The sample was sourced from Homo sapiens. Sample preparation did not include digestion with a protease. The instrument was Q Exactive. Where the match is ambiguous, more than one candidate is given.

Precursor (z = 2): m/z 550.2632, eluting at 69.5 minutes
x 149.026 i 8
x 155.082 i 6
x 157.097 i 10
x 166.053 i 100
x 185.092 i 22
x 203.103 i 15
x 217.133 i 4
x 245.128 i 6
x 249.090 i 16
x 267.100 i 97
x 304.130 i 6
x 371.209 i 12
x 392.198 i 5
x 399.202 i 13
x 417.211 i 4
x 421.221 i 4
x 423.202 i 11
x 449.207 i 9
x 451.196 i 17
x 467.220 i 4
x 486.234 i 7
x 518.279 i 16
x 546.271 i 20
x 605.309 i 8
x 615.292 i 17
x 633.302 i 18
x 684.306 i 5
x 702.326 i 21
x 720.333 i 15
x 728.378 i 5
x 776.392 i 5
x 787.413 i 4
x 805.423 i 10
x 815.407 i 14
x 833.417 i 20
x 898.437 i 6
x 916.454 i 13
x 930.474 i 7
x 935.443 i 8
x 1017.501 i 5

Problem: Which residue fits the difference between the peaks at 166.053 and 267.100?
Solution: Between the peaks lies a gap of 101.047, matching threonine (T), for which the residue mass is 101.048.

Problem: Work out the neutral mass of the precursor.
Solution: The m/z less the proton mass (1.00728), all multiplied by 2, is 1098.512 Da.

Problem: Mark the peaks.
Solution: 166.053 y1 | 267.100 y2 | 467.220 y4 | 185.092 b2 | 486.234 b5 | 633.302 b6 | 720.333 b7 | 833.417 b8 | 203.103 y2-CH4SO | 249.090 y2-H2O | 449.207 y4-H2O | 615.292 b6-H2O | 702.326 b7-H2O | 815.407 b8-H2O | 916.454 b9-H2O | 157.097 a2 | 605.309 a6 | 805.423 a8 | 155.082 PG internal | 217.133 PF-CO internal | 245.128 PF internal | 392.198 PFF internal | 399.202 PGPF internal | 546.271 PGPFF internal

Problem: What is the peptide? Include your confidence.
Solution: SPGPFFSITM[+15.9949]
Chance of being right: 98%

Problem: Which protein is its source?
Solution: Equilibrative nucleoside transporter 2 (SLC29A2, Q14542), residues 122 to 131.